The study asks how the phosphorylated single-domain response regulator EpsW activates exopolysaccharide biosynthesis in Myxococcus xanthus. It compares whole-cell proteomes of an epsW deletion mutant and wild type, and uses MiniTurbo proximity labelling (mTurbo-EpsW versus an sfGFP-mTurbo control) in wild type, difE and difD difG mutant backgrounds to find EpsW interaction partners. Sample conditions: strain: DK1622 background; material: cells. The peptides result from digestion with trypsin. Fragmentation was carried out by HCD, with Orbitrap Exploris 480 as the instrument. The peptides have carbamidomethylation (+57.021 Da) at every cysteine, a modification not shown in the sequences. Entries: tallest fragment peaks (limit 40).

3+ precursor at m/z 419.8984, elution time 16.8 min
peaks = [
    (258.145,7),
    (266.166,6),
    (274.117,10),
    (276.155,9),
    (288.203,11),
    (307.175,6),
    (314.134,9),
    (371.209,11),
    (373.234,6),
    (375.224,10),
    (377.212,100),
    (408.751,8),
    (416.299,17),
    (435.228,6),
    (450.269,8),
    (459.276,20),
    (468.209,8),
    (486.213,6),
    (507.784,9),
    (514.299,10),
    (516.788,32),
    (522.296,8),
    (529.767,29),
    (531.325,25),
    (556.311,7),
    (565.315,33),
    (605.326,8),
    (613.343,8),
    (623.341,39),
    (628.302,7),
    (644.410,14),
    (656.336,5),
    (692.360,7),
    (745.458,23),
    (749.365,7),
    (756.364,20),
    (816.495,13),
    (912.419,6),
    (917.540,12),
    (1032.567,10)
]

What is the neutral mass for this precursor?
(m/z − 1.00728) × 3 = 1256.673 Da.

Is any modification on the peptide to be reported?
None.

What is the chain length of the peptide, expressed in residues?
12 residues in total.

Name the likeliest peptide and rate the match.
1. GAPDTATLDKLR (99%)

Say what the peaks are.
288.203 (y2); 416.299 (y3); 531.325 (y4); 266.166 (y4^2+); 644.410 (y5); 745.458 (y6); 373.234 (y6^2+); 816.495 (y7); 408.751 (y7^2+); 917.540 (y8); 459.276 (y8^2+); 1032.567 (y9); 516.788 (y9^2+); 565.315 (y10^2+); 377.212 (y10^3+); 514.299 (y4-NH3); 450.269 (y8-H2O^2+); 507.784 (y9-H2O^2+); 556.311 (y10-H2O^2+); 314.134 (internal-PDT)